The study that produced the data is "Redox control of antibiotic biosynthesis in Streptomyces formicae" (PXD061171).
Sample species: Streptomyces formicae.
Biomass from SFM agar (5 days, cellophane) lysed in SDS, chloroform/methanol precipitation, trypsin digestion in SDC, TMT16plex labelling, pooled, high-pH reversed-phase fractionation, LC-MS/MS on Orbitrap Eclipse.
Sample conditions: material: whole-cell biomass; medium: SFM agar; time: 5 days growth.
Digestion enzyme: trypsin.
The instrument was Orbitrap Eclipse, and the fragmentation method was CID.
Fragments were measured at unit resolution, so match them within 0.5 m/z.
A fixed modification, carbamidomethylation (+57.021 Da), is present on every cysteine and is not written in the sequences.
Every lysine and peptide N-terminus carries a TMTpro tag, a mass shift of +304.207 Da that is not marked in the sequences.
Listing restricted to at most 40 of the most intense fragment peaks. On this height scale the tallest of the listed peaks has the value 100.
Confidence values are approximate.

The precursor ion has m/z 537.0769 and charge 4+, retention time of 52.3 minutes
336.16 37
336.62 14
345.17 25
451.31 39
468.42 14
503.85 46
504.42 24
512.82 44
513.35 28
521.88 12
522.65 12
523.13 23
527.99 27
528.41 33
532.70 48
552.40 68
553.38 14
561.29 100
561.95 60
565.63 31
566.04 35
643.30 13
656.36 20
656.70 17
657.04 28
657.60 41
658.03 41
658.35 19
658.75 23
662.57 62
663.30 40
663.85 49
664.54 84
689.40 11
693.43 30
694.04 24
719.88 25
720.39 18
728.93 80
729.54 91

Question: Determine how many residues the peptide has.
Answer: Its length is 11 residues.

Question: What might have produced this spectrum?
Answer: KVVADYTAHTK
Posterior probability: 0.99

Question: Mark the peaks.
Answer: 451.31 [y1], 552.40 [y2], 689.40 [y3], 345.17 [y3++], 512.82 [y6++], 468.42 [b3++], 561.29 [b5++], 643.30 [b6++], 693.43 [b7++], 728.93 [b8++], 532.70 [p-H2O++++], 553.38 [y2 13C]